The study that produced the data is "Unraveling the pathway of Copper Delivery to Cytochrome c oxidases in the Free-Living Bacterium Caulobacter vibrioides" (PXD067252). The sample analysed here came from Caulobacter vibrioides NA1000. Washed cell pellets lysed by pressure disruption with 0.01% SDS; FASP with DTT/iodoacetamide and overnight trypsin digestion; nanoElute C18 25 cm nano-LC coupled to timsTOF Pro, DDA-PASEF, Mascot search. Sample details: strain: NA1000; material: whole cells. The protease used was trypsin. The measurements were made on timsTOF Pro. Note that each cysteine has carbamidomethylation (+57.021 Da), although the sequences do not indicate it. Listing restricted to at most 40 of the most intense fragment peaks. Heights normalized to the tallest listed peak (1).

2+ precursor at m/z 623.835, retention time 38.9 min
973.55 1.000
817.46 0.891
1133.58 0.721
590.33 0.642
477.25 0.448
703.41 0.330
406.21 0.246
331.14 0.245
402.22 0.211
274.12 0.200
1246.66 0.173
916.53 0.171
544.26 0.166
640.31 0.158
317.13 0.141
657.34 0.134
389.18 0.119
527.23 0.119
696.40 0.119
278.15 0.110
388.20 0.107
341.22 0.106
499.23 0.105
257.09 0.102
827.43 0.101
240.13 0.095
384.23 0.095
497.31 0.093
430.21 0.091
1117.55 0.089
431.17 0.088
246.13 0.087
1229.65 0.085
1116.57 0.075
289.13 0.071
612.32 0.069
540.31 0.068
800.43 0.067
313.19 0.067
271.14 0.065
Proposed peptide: LCGVNLLAQMK
Conf.: 0.99
Monoisotopic mass: 1245.6573 Da | Intensity explained: 87% | Source protein: Endoribonuclease L-PSP (CCNA_02241, A0A0H3CA66) | Protein's organism: Caulobacter vibrioides | Precursor neutral mass: 1245.655 Da | Order not shown by the fragments: M10-K11
Labelled peaks: [(246.13, "a2+"), (271.14, "int(GVN)"), (274.12, "b2+"), (278.15, "y2+"), (313.19, "int(LAQ)"), (317.13, "int(CGV)"), (331.14, "b3+"), (341.22, "int(NLL)"), (384.23, "int(GVNL)"), (388.20, "y3-H2O+"), (389.18, "y3-NH3+"), (402.22, "a4+"), (406.21, "y3+"), (430.21, "b4+"), (431.17, "int(CGVN)"), (477.25, "y4+"), (527.23, "b5-NH3+"), (544.26, "b5+"), (590.33, "y5+"), (640.31, "b6-NH3+"), (657.34, "b6+"), (703.41, "y6+"), (800.43, "y7-NH3+"), (817.46, "y7+"), (916.53, "y8+"), (973.55, "y9+"), (1133.58, "y10+"), (1246.66, "precursor+")]